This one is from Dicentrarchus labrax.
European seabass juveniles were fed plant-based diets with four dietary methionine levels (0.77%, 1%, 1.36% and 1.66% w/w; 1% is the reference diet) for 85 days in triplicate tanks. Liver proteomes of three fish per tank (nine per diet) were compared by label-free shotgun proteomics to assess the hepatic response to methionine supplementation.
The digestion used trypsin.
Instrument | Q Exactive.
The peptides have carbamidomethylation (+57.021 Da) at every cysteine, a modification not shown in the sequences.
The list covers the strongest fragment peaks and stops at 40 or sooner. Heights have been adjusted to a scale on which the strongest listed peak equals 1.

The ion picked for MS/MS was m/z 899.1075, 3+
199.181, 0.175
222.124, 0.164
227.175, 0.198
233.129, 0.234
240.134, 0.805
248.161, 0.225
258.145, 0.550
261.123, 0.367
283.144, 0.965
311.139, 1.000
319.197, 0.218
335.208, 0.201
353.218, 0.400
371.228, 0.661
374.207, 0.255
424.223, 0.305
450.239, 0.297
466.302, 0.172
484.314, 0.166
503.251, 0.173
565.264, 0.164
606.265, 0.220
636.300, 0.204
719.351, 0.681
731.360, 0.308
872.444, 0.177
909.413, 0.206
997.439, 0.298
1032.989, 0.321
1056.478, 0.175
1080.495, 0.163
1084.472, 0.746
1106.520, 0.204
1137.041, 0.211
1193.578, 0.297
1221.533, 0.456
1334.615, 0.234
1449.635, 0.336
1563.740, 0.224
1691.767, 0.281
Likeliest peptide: FYLLYVRPEGQDSAFSWADMATK
P(correct): 90%
Runners-up: nothing close
Modified residues: none; Calculated mass: 2694.2788 Da; Backbone bonds with an ion: 9 of 22; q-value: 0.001; Residues whose order the peaks leave open: F1-Y2, L4-A14, S16-W17, T22-K23
Matched peaks:
* 248.161 = y(2)
* 319.197 = y(3)
* 450.239 = y(4)
* 565.264 = y(5)
* 636.300 = y(6)
* 909.413 = y(8)
* 1056.478 = y(9)
* 311.139 = b(2)
* 424.223 = b(3)
* 283.144 = a(2)